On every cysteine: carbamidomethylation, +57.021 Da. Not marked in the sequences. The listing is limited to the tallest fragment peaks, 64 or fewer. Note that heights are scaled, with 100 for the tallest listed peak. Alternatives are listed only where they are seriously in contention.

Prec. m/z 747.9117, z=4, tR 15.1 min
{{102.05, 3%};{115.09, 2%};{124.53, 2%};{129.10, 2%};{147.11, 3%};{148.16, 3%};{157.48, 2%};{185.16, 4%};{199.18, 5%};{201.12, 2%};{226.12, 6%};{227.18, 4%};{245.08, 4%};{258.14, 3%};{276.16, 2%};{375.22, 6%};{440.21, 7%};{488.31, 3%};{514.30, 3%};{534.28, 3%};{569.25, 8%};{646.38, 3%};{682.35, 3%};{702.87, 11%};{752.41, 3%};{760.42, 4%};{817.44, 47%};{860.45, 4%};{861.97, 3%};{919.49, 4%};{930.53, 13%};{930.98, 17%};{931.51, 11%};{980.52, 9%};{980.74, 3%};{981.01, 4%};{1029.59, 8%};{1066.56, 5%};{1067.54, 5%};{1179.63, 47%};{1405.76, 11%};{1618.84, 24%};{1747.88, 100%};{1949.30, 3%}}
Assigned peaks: 147.11 = y1 +K | 276.16 = y2 +E | 375.22 = y3 +V | 488.31 = y4 +I | 646.38 = y6 +GT | 760.42 = y7 +N | 817.44 = y8 +G | 930.53 = y9 +L | 1029.59 = y10 +V | 227.18 = b2 +LL | 919.49 = b8 | 1066.56 = b9 +F | 1179.63 = b10 +L | 702.87 = b12 2+ +PQ | 752.41 = b13 2+ +V | 1618.84 = b14 +D | 1747.88 = b15 +E | 930.98 = b16 2+ +I | 980.52 = b17 2+ +V | 129.10 = y1-H2O | 258.14 = y2-H2O | 199.18 = a2 | 201.12 = VT internal | 226.12 = PQ internal | 245.08 = DE internal | 440.21 = PQVD internal | 569.25 = PQVDE internal | 102.05 = imm. E
Call: LLVTHSMHFLPQVDEIVVLGNGTIVEK, probability 99%
Mods: none | Error: +0.8 ppm | Matched intensity: 84% | Observed mass: 2987.618 Da

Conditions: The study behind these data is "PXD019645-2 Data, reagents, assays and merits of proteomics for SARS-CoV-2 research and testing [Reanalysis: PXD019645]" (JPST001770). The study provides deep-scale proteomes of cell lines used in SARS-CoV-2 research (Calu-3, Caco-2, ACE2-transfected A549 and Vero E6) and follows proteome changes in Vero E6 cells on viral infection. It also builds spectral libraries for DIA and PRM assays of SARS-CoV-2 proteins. Peptides were generated by digestion with trypsin. The measurements were made on Orbitrap Fusion Lumos.